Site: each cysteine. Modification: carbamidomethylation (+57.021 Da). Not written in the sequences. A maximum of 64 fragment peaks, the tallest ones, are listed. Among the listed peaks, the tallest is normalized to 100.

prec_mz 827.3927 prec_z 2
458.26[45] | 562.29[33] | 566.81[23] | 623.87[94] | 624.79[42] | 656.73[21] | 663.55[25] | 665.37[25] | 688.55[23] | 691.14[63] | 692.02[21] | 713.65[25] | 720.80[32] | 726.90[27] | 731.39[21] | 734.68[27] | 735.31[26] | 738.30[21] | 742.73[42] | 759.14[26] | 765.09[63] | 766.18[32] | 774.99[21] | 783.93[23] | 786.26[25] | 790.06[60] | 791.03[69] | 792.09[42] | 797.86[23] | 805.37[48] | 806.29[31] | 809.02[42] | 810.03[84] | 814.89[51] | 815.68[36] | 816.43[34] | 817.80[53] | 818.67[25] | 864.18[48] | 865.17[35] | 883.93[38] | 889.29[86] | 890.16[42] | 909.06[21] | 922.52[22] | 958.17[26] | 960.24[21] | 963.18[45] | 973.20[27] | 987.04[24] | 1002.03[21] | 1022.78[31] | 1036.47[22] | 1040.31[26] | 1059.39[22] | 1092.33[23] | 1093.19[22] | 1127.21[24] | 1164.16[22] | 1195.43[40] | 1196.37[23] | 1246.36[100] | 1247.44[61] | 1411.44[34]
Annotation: y5 at 562.29, y11²⁺ at 623.87, y6 at 691.14, y6 M+1 at 692.02, b6 at 765.09, b6 M+1 at 766.18, y7 at 790.06, b7 at 864.18, y8 at 889.29, y8 M+1 at 890.16, b8 at 963.18, b9 at 1092.33, y11 at 1246.36, y11 M+1 at 1247.44
Ranking:
1. DYEPFIVVESQGDR 99%
Mods: none
Molecular formula: C73H108N18O26
Error: +1.6 ppm
Explained intensity: 33%
Bond coverage: 5 of 13
Organism: Ceratopteris richardii
Order taken from the database: D1-E3, P4-I6, S10-R14

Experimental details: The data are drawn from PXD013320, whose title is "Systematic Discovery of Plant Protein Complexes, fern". Species sampled: Ceratopteris richardii. Conditions of this sample: run type: fraction series; material: frond extract; extract: native extract, size exclusion chromatography. Cleavage enzyme: trypsin. Instrument: Orbitrap Fusion. The fragment scans are low resolution (about ±0.5 m/z).